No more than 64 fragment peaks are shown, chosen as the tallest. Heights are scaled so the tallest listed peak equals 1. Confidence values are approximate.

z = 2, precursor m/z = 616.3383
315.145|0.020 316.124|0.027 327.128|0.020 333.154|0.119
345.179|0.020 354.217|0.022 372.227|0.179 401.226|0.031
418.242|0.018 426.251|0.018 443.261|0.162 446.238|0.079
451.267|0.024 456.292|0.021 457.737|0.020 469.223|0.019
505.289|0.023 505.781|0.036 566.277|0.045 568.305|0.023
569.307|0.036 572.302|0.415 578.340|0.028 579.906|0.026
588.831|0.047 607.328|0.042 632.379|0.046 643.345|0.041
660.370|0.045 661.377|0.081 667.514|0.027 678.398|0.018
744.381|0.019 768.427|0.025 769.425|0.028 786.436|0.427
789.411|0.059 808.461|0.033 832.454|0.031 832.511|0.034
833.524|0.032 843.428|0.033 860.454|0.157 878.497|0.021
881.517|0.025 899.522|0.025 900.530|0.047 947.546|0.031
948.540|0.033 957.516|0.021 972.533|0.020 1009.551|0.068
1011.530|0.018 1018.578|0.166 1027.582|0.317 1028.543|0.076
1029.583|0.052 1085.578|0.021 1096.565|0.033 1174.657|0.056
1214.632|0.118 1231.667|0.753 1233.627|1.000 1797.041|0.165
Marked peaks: precursor (1231.67) | y7 (786.44) | y6 (572.30) | y9 (1027.58) | y4 (372.23) | y5 (443.26) | b7 (860.45) | b3 (333.15) | b4 (446.24) | b9 (1028.54) | y9-H2O (1009.55) | b6 (789.41) | y10 (1174.66) | a5 (632.38) | b5 (660.37) | precursor-H2O++ (607.33) | b5-NH3 (643.35) | y9-NH3++ (505.78) | b7-NH3 (843.43) | a7 (832.45) | b3-NH3 (316.12) | y8 (899.52) | y8-H2O (881.52) | y7-H2O (768.43) | y9-H2O++ (505.29) | y4-H2O (354.22) | b10 (1085.58) | b8 (957.52) | b3-H2O (315.15) | b9-NH3 (1011.53)
Possible sequences:
  GFQLK[hydroxyisobutyryl]EAPAGK	0.90
Formula: C56H90N14O17
Precursor mass error: +1.0 ppm
Matched intensity: 59%
Bonds covered: 10 of 10
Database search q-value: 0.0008
From protein: 3'(2'),5'-bisphosphate nucleotidase 1 (Bpnt1, Q9Z0S1)
Protein positions: 179-189
Protein's organism: Mus musculus
Specificity: one end was not made by the enzyme
Residues whose order the peaks leave open: none

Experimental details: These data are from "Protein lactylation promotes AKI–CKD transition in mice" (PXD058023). The origin of the sample is Mus musculus. The sample: material: kidney. Enzymatic digestion was performed using trypsin. Which instrument? timsTOF Pro. Processing: isotope clusters collapsed and converted to charge 1; other peaks left as measured.